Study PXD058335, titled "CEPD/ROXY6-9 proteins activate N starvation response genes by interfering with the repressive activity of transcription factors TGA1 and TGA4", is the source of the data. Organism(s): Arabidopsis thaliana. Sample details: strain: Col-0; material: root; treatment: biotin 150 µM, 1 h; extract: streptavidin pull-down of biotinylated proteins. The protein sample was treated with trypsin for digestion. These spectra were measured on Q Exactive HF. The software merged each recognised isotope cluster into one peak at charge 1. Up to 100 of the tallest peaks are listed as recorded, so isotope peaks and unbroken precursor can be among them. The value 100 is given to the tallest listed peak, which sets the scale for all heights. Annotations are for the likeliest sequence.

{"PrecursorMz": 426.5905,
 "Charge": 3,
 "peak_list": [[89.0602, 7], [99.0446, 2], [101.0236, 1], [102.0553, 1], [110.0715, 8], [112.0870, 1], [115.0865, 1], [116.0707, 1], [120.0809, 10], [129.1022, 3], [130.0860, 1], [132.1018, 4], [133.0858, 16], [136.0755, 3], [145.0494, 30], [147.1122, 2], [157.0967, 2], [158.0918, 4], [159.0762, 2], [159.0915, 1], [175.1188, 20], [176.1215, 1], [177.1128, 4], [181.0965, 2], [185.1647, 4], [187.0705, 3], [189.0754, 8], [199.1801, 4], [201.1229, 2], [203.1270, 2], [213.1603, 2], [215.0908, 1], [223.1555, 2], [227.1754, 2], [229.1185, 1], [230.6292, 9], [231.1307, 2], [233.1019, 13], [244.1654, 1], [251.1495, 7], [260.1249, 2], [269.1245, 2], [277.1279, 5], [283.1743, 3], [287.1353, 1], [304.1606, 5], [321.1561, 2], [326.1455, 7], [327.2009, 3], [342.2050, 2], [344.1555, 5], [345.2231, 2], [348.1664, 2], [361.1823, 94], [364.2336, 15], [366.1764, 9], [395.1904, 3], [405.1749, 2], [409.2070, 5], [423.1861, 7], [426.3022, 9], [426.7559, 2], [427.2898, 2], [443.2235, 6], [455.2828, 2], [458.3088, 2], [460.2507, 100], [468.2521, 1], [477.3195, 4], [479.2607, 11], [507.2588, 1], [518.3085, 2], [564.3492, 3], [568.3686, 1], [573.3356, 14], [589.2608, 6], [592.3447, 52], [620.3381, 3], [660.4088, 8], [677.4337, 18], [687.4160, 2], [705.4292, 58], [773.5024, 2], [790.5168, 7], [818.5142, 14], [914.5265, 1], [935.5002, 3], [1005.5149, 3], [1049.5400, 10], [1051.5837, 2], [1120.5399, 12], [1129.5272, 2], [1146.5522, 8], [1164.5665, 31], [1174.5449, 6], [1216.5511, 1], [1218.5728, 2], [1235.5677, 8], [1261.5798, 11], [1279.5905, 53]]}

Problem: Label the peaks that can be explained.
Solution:
* 102.0553 = immonium E
* 110.0715 = immonium H
* 112.0870 = immonium R-NH3
* 129.1022 = int. VG-CO
* 157.0967 = int. VG
* 158.0918 = y1-NH3
* 159.0762 = int. GE-CO
* 175.1188 = y1
* 176.1215 = y1 isotope
* 181.0965 = y3 2+
* 185.1647 = int. LV-CO
* 187.0705 = int. GE
* 199.1801 = a2
* 201.1229 = int. LD-CO
* 213.1603 = int. LV
* 223.1555 = int. LH-CO
* 227.1754 = b2
* 229.1185 = int. LD
* 230.6292 = y4 2+
* 231.1307 = y4 2+ isotope
* 251.1495 = int. LH
* 287.1353 = y2-NH3
* 304.1606 = y2
* 342.2050 = int. LDL
* 344.1555 = y3-NH3
* 361.1823 = y3
* 364.2336 = b3
* 366.1764 = int. HLD
* 443.2235 = y4-NH3
* 455.2828 = int. LDLL
* 460.2507 = y4
* 477.3195 = b4
* 479.2607 = int. LHLD
* 564.3492 = a5
* 573.3356 = y5
* 592.3447 = b5
* 677.4337 = a6
* 687.4160 = b6-H2O
* 705.4292 = b6
* 790.5168 = a7
* 818.5142 = b7
* 914.5265 = y8
* 1051.5837 = y9

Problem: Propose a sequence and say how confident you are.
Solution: ILHLDLLVGER (almost certain)

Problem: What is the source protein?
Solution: Mediator of RNA polymerase II transcription subunit 14 (MED14, Q9SR02), residues 207 to 217; it is shared, with other genes numbering 1.

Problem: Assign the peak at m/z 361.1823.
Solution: Peak at m/z 361.1823, assigned y3: the last 3 residues (GER), charge 1+.